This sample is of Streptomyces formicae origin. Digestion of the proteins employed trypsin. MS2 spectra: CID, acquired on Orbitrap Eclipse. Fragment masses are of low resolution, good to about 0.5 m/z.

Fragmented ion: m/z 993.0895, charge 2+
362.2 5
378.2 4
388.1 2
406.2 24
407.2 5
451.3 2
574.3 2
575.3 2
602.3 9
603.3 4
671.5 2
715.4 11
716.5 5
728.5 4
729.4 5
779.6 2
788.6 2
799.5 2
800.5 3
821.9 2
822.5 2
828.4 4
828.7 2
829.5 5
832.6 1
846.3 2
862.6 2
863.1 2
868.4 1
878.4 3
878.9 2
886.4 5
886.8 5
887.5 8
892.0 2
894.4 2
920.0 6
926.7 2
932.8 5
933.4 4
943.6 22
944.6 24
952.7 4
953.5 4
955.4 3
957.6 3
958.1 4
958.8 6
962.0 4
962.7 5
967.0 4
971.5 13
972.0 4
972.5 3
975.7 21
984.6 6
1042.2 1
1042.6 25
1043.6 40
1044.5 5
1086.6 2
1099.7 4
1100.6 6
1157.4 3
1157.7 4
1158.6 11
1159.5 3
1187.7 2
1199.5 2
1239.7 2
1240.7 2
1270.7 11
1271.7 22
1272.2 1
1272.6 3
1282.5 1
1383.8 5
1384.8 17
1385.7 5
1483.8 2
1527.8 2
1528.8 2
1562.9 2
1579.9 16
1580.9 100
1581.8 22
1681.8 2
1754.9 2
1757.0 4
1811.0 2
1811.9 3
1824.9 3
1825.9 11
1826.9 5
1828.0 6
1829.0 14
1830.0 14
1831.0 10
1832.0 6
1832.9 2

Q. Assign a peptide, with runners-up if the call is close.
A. [TMTpro]-TPVILDGVSAGAAALVAR
How sure: almost certain

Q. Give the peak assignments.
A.
1042.6: y12
406.2: b1
943.6: b6
1579.9: y17
715.4: b4
1270.7: y14
1158.6: a9
602.3: b3
716.5: b4 isotope
1383.8: y15
407.2: b1 isotope
1385.7: b12
378.2: a1
1157.7: y13
1099.7: b8
728.5: y8
603.3: b3 isotope
800.5: a5
574.3: a3
1239.7: b10-H2O
1527.8: b14
1528.8: b14 isotope
671.5: y7

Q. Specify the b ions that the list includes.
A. b1, b3, b4, b6, b8, b12 and b14.

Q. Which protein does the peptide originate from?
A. Nicotinate-nucleotide--dimethylbenzimidazole phosphoribosyltransferase (cobT, A0A291Q4C2), residues 1270 to 1287.

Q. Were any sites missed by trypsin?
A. None were missed.

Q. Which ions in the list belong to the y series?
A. y7, y8, y12, y13, y14, y15 and y17.